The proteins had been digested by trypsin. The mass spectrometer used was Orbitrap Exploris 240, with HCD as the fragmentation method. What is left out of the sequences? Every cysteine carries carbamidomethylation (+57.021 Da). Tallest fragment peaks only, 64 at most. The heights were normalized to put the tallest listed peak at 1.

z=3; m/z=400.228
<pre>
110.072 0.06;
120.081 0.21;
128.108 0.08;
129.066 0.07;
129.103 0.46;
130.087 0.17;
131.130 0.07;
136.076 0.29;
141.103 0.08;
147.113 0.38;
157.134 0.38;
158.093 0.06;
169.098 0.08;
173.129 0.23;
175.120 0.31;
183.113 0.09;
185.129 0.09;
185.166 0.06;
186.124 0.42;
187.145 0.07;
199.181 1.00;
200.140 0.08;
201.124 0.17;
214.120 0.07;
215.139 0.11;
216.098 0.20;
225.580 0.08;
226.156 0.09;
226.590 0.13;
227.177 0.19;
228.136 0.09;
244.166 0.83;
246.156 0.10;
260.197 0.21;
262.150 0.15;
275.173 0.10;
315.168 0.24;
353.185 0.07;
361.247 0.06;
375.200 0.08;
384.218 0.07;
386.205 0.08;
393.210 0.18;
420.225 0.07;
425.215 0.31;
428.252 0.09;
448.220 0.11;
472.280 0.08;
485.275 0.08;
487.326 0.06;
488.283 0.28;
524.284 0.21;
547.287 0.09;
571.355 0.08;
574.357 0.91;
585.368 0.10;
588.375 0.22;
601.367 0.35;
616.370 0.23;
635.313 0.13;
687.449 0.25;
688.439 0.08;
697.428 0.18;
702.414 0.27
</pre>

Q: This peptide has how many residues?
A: It has 11 residues.

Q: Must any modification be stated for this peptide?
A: No, there is none to report.

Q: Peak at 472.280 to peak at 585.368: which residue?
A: Taking the difference yields 113.088, in agreement with leucine or isoleucine (L/I), residue mass 113.084.

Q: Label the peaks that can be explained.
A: 147.113 is y1 +K, 244.166 is y2 +P, 472.280 is y4 +LD, 585.368 is y5 +L, 186.124 is b2 +GK, 386.205 is b4 +AE, 485.275 is b5 +V, 129.103 is y1-18, 130.087 is y1-17, 226.156 is y2-18, 169.098 is b2-17, 120.081 is b3-18^2

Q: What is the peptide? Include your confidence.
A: GKAEVELLDPK (0.99)

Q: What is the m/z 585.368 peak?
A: m/z: 585.368 | Ion: y5 | Description: the last 5 residues (LLDPK), charge 1+

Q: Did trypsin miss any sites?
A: 1 missed, following K2.

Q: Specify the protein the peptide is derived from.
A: DNA gyrase subunit A, chloroplastic/mitochondrial (GYRA, Q9CAF6), residues 338 to 348; the same sequence is also encoded elsewhere (other genes: 1).